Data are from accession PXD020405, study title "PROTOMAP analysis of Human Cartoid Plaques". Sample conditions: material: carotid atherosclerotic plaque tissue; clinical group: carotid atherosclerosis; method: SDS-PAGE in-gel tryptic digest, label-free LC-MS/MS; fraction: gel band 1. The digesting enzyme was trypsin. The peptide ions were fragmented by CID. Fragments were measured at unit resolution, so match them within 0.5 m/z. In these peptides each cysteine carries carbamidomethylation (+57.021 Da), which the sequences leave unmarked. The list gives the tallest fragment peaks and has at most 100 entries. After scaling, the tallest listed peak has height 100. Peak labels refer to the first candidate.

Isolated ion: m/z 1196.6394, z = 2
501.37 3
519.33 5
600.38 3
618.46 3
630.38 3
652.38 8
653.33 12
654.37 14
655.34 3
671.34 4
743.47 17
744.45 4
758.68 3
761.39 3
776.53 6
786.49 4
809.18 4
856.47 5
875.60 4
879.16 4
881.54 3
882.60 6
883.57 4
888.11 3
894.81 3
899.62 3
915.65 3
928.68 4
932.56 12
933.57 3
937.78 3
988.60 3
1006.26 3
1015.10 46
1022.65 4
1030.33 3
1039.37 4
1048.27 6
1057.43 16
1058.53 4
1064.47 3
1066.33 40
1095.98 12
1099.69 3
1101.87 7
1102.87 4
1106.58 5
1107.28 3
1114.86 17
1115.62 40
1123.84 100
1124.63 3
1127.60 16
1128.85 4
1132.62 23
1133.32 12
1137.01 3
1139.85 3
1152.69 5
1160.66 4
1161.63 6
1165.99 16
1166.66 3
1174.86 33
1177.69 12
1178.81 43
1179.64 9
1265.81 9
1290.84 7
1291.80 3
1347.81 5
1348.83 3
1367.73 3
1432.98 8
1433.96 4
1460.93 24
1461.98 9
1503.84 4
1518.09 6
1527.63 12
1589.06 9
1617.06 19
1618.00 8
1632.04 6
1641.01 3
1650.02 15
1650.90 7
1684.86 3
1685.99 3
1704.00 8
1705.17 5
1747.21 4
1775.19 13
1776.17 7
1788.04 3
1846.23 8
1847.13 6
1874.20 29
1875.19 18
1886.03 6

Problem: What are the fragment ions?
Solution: y4 at 519.33; y5 at 618.46; y7 at 776.53; y8 at 875.60; y9 at 932.56; y12 at 1265.81; y16 at 1650.02; y21(2+) at 1095.98; b7 at 743.47; b11 at 1127.60; b12 at 1290.84; b13 at 1347.81; b14 at 1460.93; b15 at 1518.09; b16 at 1617.06; b17 at 1704.00; b18 at 1775.19; b19 at 1874.20; b21(2+) at 1066.33; b22(2+) at 1123.84; y4-H2O at 501.37; y9-NH3 at 915.65; y16-H2O at 1632.04; y17-H2O at 1788.04; a14 at 1432.98; a16 at 1589.06; a19 at 1846.23; b7 13C at 744.45; y9 13C at 933.57; b12 13C at 1291.80; b13 13C at 1348.83; b14 13C at 1461.98; b16 13C at 1618.00; y16 13C at 1650.90; b17 13C at 1705.17; b18 13C at 1776.17; b19 13C at 1875.19

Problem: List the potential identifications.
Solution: TTLTGLRPGTEYGIGVSAVKEDK
Confidence: 99%
Not ruled out: none in contention

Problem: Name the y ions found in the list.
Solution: y4, y5, y7, y8, y9, y12, y16 and y21.

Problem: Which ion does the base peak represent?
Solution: The peak at m/z 1123.84 is assigned to b22(2+), which represents the first 22 residues (TTLTGLRPGTEYGIGVSAVKED), charge 2+.